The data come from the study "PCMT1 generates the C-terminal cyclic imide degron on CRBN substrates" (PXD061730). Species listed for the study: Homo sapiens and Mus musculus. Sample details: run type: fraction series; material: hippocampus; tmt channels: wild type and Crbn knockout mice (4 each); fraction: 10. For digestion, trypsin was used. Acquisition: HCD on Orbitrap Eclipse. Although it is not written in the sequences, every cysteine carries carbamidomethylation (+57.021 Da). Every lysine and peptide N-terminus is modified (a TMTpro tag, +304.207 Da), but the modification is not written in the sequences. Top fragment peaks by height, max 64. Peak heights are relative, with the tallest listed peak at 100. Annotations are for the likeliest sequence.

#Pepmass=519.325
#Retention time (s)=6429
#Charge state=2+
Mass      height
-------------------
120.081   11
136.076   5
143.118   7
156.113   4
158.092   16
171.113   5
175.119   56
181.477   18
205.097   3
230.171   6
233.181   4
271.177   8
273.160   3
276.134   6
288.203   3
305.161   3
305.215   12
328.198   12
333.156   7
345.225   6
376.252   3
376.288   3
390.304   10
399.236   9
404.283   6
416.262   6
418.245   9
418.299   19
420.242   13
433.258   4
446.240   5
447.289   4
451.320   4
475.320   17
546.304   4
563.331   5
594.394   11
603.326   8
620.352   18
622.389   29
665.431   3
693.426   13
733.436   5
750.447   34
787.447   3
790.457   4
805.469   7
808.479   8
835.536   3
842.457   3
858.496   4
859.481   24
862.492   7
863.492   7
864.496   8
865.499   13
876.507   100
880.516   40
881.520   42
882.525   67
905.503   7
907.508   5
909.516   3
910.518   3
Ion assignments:
175.119 → y1
288.203 → y2
345.225 → y3
416.262 → y4
563.331 → y5
620.352 → y6
418.299 → b1
475.320 → b2
622.389 → b3
693.426 → b4
750.447 → b5
158.092 → y1-NH3
271.177 → y2-NH3
328.198 → y3-NH3
399.236 → y4-NH3
546.304 → y5-NH3
603.326 → y6-NH3
390.304 → a1
594.394 → a3
665.431 → a4
276.134 → GFA internal
333.156 → GFAG internal
120.081 → imm F
305.215 → whole tag
Peptide candidates:
- LGFAGLR, probability 99%
PTMs: only the fixed ones
Monoisotopic mass: 1036.6354 Da
Explained intensity: 41%
Protein match: Chronophin (Pdxp, P60487)